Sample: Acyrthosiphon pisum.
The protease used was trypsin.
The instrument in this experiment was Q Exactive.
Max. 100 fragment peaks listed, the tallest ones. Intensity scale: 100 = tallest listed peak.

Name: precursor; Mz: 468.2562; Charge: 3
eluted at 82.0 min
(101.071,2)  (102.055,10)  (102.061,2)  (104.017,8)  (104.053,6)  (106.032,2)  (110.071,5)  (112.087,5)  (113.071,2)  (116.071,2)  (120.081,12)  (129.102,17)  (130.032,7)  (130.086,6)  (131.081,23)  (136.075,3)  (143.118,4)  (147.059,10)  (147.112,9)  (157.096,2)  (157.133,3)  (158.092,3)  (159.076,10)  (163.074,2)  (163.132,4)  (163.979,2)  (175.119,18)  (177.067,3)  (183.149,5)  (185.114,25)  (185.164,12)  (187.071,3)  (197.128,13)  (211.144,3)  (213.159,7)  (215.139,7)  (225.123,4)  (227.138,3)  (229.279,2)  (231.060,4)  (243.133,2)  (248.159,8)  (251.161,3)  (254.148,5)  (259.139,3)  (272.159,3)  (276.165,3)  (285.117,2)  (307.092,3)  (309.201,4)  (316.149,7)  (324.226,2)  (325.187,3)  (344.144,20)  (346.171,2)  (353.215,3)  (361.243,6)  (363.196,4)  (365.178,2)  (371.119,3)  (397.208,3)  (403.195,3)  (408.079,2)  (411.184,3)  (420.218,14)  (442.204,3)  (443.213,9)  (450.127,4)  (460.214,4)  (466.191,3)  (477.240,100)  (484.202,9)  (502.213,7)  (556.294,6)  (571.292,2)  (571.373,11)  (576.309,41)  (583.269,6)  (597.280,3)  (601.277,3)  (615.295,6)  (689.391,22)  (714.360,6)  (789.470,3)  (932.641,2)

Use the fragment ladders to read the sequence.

The 3+ precursor ion, m/z 468.2562, has neutral mass 1401.747 Da.

The y series goes from the C-terminus, and its starting value is water plus a proton (19.018):
y1 175.119: +156.101 = R
y2 276.165: +101.046 = T
y3 363.196: +87.031 = S
y4 420.218: +57.022 = G
y5 477.240: +57.022 = G
y6 576.309: +99.069 = V
y7 689.391: +113.082 = L/I
MH+ - last y ion: 713.36 = an unassigned stretch

From a start of one proton (1.007), the b ions read from the N-terminal end:
b2 159.076: +158.069 = possibly A + S, or G + T (order not shown)
b3 272.159: +113.083 = L/I
b5 502.213: +230.054 = a mass that would fit D + D
b6 615.295: +113.082 = L/I
b7 714.360: +99.065 = V

Putting the steps together: <158.069>L<230.054>LVLVGGSTR. This is not a full sequence. Mass does not tell L from I, so L stands for either.

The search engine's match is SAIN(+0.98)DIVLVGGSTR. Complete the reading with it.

158.069 = SA (calculated 158.069)
230.054 = N(+0.98)D (calculated 230.054)
Whole peptide: calculated 1401.746 Da, measured 1401.747.

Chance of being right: 0.98
Matched peaks:
112.087,Imm-R-NH3
129.102,internal VG-CO
131.081,a_2
157.096,internal VG
158.092,y_1-NH3
159.076,b_2
175.119,y_1
185.164,internal IV-CO
213.159,internal IV
231.060,internal N(+0.98)D
254.148,b_3-H2O
259.139,y_2-NH3
272.159,b_3
276.165,y_2
344.144,internal IN(+0.98)D
346.171,y_3-NH3
363.196,y_3
403.195,y_4-NH3
420.218,y_4
443.213,internal N(+0.98)DIV
460.214,y_5-NH3
477.240,y_5
484.202,b_5-H2O
502.213,b_5
576.309,y_6
597.280,b_6-H2O
615.295,b_6
689.391,y_7
714.360,b_7